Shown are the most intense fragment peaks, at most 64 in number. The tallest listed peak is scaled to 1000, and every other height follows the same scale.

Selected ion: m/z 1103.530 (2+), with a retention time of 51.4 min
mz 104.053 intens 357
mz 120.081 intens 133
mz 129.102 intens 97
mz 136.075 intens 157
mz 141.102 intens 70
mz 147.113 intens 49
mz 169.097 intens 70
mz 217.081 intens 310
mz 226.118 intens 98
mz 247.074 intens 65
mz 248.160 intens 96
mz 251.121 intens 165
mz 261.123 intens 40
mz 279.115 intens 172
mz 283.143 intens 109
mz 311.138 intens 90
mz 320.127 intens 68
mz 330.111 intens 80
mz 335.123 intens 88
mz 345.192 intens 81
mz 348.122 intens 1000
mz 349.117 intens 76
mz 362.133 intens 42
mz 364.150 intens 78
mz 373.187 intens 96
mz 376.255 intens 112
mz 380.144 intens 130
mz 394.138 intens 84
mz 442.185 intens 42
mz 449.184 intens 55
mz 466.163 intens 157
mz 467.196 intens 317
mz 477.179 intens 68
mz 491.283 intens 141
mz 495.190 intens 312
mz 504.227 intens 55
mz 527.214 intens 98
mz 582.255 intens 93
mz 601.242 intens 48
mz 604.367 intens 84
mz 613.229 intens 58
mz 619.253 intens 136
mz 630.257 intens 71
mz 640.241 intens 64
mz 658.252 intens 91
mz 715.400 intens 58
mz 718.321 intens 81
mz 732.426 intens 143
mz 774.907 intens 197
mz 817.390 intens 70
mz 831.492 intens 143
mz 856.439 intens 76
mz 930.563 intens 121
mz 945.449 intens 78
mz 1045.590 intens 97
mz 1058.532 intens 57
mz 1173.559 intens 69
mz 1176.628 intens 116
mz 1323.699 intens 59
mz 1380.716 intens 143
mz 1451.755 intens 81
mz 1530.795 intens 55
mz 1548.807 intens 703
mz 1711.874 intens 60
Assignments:
147.113 y1 +K
248.160 y2 +T
376.255 y3 +K
491.283 y4 +D
604.367 y5 +I
732.426 y6 +Q
831.492 y7 +V
930.563 y8 +V
1045.590 y9 +D
1176.628 y10 +M
1323.699 y11 +F
1380.716 y12 +G
1451.755 y13 +A
1548.807 y14 +P
774.907 y14 2+
1711.874 y15 +Y
856.439 y15 2+
217.081 b2 +TD
348.122 b3 +M
495.190 b4 +F
658.252 b5 +Y
129.102 y1-H2O
715.400 y6-NH3
1530.795 y14-H2O
330.111 b3-H2O
477.179 b4-H2O
640.241 b5-H2O
320.127 a3
467.196 a4
630.257 a5
141.102 internal PA-CO
169.097 internal PA
226.118 internal PAG
247.074 internal DM
251.121 internal MF-CO
261.123 internal YP
279.115 internal MF
283.143 internal FY-CO
311.138 internal FY
373.187 internal PAGF
504.227 internal PAGFM
619.253 internal PAGFMD
104.053 immonium M
120.081 immonium F
136.075 immonium Y
Putative peptide: TDMFYPAGFMDVVQIDKTK (99%)
PTMs: none
Molecular formula: C100H152N22O30S2
Calculated monoisotopic mass: 2205.0486 Da
Bond coverage: 17 of 18
Stretches of unproven order: T1-D2

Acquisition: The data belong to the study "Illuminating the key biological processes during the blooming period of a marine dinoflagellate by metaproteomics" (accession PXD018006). organism=Prorocentrum donghaiense. Sample conditions: material: cells (field phytoplankton); setting: coastal sea, dinoflagellate bloom area; extract: tryptic peptides, high-pH reversed-phase fraction. Protease: trypsin. Setup: Q Exactive HF, HCD.